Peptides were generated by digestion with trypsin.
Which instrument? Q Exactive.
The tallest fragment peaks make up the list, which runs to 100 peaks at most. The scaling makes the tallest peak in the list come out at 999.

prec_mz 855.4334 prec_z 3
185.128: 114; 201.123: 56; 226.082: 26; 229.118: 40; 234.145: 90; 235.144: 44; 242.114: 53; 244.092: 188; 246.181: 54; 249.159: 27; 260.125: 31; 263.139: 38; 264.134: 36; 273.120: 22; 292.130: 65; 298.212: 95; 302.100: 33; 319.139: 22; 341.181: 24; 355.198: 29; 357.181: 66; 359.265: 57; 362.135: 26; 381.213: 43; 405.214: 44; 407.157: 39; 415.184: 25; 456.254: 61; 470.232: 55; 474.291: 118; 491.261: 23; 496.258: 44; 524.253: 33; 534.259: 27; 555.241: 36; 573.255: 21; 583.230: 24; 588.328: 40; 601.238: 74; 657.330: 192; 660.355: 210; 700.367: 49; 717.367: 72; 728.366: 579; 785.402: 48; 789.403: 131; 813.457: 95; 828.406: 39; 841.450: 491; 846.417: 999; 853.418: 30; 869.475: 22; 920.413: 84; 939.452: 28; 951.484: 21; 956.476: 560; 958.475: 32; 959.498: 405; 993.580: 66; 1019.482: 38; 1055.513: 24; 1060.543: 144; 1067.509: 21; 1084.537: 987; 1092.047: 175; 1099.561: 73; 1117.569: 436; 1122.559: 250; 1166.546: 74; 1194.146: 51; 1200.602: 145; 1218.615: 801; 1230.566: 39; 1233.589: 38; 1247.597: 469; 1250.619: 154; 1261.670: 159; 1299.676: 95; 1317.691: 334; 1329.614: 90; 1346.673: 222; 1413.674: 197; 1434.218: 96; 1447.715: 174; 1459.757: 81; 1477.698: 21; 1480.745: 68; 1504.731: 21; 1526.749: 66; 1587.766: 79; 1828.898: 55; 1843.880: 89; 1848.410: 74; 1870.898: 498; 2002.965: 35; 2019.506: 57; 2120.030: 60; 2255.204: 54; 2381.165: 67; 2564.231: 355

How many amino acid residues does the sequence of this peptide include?
24 residues.

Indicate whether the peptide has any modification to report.
No reportable modification.

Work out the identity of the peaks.
ion	m/z
y2 +VK	246.181
y3 +L	359.265
y4 +D	474.291
y6 +GE	660.355
y7 +E	789.403
y8 +G	846.417
y9 +I	959.498
y10 +T	1060.543
y11 +G	1117.569
y12 +T	1218.615
y13 +V	1317.691
y14 +Y	1480.745
b4	456.254
b6 +SN	657.330
b7 +A	728.366
b8 +I	841.450
b9 +D	956.476
b10 +Q	1084.537
b11 +Y	1247.597
b12 +V	1346.673
b13 +T	1447.715
b14 +G	1504.731
y8-H2O	828.406
y11-H2O	1099.561
y12-H2O	1200.602
y13-H2O	1299.676
y16-H2O++	853.418
b5-H2O++	263.139
b9-NH3	939.452
b9-NH3++	470.232
b10-NH3	1067.509
b10-NH3++	534.259
b11-NH3	1230.566
b15-H2O	1587.766
a7	700.367
a8	813.457
int AI	185.128
int VT	201.123
int EV	229.118
int TGT-H2O	242.114
int DQ	244.092
int TGT	260.125
int QY-CO	264.134
int SNA	273.120
int QY	292.130
int GED	302.100
int DQY	407.157
int GEDL	415.184

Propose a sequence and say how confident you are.
RAEVSNAIDQYVTGTIGEGEDLVK - secure

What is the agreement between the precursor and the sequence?
Referenced to the computed m/z of 855.4328, the error is +0.7 ppm.